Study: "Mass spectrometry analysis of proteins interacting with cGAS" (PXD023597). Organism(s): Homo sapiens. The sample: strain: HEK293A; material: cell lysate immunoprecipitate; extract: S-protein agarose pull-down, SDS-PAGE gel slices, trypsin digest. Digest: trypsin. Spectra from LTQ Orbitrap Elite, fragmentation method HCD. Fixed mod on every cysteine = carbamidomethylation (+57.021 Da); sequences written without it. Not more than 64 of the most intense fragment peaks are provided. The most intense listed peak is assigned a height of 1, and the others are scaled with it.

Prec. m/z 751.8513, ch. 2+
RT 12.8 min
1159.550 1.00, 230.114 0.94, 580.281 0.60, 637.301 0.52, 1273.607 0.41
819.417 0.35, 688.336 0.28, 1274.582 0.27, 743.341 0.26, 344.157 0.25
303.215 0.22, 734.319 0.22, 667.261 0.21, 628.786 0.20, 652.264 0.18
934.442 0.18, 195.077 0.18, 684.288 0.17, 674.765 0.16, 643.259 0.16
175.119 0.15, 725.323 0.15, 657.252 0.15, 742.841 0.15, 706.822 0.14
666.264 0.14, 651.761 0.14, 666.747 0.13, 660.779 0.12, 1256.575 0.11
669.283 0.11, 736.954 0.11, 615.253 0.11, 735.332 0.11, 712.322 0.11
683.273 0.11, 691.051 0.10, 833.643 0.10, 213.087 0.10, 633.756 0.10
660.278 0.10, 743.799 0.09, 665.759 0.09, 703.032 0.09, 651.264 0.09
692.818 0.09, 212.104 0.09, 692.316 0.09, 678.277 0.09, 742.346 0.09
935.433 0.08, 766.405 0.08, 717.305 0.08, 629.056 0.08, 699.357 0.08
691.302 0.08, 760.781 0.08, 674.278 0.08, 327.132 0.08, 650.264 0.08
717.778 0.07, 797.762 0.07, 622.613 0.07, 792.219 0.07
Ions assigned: 303.22 -> y_2, 819.42 -> y_6, 934.44 -> y_7, 1159.55 -> y_9, 580.28 -> y_9(2+), 1273.61 -> y_10, 637.30 -> y_10(2+), 230.11 -> b_2, 344.16 -> b_3, 1256.58 -> y_10-NH3, 628.79 -> y_10-NH3(2+), 692.82 -> y_11-NH3(2+), 212.10 -> b_2-H2O, 213.09 -> b_2-NH3, 327.13 -> b_3-NH3, 742.84 -> parent-H2O(2+), 743.34 -> parent-NH3(2+)
Assignment: TQNPQDSQWDRK
Conf.: 80%
Not ruled out: other (20%)
Measured neutral mass: 1501.688 Da